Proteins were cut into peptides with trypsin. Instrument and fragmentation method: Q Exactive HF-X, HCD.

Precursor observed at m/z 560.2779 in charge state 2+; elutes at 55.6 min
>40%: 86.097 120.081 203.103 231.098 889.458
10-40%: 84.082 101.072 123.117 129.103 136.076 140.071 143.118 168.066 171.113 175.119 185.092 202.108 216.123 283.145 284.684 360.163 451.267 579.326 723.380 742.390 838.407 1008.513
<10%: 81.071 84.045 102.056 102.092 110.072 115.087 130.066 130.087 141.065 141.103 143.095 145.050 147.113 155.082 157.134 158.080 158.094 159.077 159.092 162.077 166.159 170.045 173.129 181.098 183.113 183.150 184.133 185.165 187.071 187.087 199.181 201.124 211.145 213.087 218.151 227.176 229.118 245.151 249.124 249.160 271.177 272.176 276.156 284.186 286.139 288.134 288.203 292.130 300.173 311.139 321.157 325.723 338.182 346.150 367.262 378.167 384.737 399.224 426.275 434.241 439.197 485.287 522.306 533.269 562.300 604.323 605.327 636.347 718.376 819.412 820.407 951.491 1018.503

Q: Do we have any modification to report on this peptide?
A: No, there is none to report.

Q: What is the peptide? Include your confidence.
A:
* TEFYQYIR (confidence 99%)

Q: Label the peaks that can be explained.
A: y1 175.119 | y2 288.203 | y3 451.267 | y4 579.326 | y5 742.390 | y6 889.458 | y7 1018.503 | b2 231.098 | b3 378.167 | y1-NH3 158.094 | y2-NH3 271.177 | y3-NH3 434.241 | y4-NH3 562.300 | b2-H2O 213.087 | a2 203.103 | internal FY-CO 283.145 | internal YQ 292.130 | internal FY 311.139 | internal FYQ 439.197 | immonium E-H2O 84.045 | immonium L/I 86.097 | immonium Q 101.072 | immonium E 102.056 | immonium F 120.081 | immonium Y 136.076

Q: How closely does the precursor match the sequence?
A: theoretical_mz=560.2771; error=+1.4 ppm.